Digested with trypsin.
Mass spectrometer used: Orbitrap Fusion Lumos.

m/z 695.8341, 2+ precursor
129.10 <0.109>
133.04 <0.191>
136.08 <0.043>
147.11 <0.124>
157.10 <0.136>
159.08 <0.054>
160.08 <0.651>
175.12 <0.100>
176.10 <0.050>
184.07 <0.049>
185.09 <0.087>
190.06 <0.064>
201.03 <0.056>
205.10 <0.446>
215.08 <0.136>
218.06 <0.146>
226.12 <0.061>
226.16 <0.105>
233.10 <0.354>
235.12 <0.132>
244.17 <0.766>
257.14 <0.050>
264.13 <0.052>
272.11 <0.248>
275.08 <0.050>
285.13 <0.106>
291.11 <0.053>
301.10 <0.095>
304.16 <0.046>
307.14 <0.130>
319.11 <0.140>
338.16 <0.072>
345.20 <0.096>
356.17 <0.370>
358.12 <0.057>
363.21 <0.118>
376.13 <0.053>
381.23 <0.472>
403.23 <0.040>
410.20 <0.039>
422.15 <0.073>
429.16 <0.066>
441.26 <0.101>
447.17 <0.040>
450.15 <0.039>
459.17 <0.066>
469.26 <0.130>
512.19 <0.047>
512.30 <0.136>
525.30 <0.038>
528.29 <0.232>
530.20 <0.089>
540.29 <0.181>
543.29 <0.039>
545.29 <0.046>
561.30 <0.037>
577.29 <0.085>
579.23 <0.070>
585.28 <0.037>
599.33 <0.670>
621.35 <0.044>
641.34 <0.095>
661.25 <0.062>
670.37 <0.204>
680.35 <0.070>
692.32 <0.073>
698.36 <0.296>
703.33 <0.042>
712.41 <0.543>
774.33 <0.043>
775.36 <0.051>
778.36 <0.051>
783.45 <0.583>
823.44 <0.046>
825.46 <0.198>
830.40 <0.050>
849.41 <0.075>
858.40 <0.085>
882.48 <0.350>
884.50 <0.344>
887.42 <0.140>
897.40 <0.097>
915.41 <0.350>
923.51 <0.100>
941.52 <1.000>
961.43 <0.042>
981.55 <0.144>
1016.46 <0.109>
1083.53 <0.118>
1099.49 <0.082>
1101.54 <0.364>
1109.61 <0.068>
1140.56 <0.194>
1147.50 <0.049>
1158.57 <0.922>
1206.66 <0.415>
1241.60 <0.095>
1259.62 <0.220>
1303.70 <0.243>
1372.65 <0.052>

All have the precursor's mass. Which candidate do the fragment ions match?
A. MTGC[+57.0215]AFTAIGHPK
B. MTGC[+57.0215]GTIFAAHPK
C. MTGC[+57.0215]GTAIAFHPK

C. Per candidate, the matched b and y ions number 10 for A, 13 for B and 15 for C.

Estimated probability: 0.99
Annotation:
y1-H2O 129.10
imm. C(cam) 133.04
y1 147.11
internal-TG 159.08
internal-GC[+57.0215]-CO 190.06
a2 205.10
b2-H2O 215.08
internal-GC[+57.0215] 218.06
y2-H2O 226.16
b2 233.10
internal-HP 235.12
y2 244.17
internal-FH-CO 257.14
b3-H2O 272.11
internal-GC[+57.0215]G 275.08
internal-FH 285.13
internal-TGC[+57.0215]-H2O 301.10
internal-TGC[+57.0215] 319.11
internal-AFH 356.17
y3-H2O 363.21
internal-TGC[+57.0215]G 376.13
y3 381.23
a4 422.15
b4 450.15
internal-IAFH 469.26
y4 528.29
y5 599.33
b7-H2O 661.25
y6 712.41
b8-H2O 774.33
y7 783.45
y8 884.50
y9-H2O 923.51
y9 941.52
y10 1101.54
y11-H2O 1140.56
b11 1147.50
y11 1158.57
y12-H2O 1241.60
y12 1259.62